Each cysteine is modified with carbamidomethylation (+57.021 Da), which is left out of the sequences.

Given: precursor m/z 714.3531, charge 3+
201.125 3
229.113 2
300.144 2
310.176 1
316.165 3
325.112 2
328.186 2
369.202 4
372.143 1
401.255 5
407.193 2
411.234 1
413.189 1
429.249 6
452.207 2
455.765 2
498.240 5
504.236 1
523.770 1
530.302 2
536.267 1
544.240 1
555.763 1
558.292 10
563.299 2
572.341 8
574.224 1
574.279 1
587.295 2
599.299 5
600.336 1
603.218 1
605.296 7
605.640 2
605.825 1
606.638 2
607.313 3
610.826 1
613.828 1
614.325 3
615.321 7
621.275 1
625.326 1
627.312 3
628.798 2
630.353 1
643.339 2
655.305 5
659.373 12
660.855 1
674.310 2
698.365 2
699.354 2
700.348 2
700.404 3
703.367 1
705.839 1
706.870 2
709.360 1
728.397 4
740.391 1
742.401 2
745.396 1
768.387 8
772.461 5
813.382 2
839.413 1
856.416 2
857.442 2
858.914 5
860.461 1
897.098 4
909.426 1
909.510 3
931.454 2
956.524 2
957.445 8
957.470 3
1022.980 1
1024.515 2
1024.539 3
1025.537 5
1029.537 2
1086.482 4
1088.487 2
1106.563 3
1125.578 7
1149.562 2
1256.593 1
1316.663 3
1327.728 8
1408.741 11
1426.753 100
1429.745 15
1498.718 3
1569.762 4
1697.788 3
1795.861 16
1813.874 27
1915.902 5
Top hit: EVVPFAIEGIESGDVTEGHR
Estimated probability: 99%
Also possible: none in contention
Matched intensity: 29%
Bond coverage: 12 of 19
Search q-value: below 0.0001
Species: Caulobacter vibrioides
Observed mass: 2140.037 Da
Ions assigned:
369.202,y3
498.240,y4
599.299,y5
300.144,y5^2
698.365,y6
813.382,y7
407.193,y7^2
957.445,y9
1086.482,y10
1256.593,y12
628.798,y12^2
1498.718,y14
1569.762,y15
858.914,y16^2
1813.874,y17
605.296,y17^3
328.186,b3
643.339,b6
1795.861,y17-H2O
310.176,b3-H2O
625.326,b6-H2O
201.125,a2
316.165,int(PFA)
429.249,int(PFAI)
558.292,int(PFAIE)
Probable co-eluting peptide: ILAVFGDSITTDHISPAGSIK (3+, m/z 714.72): y6 572.341, y7 659.373, y8 772.461, y9 909.510, y10 1024.539, y14 1426.753

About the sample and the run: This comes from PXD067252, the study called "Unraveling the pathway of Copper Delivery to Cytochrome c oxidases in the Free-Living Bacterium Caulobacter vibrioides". The sample was obtained from Caulobacter vibrioides NA1000. Recorded for this sample: strain: NA1000; material: whole cells. The digestion used trypsin. MS instrument: timsTOF Pro.